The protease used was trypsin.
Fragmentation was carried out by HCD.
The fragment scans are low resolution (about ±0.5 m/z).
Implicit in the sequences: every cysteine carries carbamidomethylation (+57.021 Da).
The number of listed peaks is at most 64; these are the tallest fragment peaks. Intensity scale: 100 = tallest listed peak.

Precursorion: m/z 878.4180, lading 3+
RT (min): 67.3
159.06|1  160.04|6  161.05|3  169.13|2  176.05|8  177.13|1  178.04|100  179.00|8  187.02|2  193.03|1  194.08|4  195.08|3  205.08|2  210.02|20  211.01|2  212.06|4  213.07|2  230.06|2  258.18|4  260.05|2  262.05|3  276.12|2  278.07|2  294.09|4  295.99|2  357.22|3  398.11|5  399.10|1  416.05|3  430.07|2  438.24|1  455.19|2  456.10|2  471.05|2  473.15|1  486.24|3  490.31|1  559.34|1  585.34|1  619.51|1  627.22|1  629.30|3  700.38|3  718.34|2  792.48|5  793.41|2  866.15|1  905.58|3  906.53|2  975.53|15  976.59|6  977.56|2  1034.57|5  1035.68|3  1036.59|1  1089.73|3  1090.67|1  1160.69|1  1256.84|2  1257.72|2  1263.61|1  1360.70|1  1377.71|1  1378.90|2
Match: EREVDYLETQNPALPCVEVDEK
Confidence in the match: confident, 99%
PTMs: only the fixed ones
Calculated monoisotopic mass: 2632.2327 Da
Backbone bonds with an ion: 7 of 21
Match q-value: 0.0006
Precursor neutral mass: 2632.232 Da
Peaks accounted for: y_2 (276.12) | y_8 (975.53) | y_11 (1256.84) | b_5 (629.30) | b_6 (792.48) | b_7 (905.58) | b_8 (1034.57) | b_11 (1377.71) | y_6-18 (700.38) | b_6 isotope (793.41) | b_7 isotope (906.53) | y_8 isotope (976.59) | b_8 isotope (1035.68) | y_11 isotope (1257.72)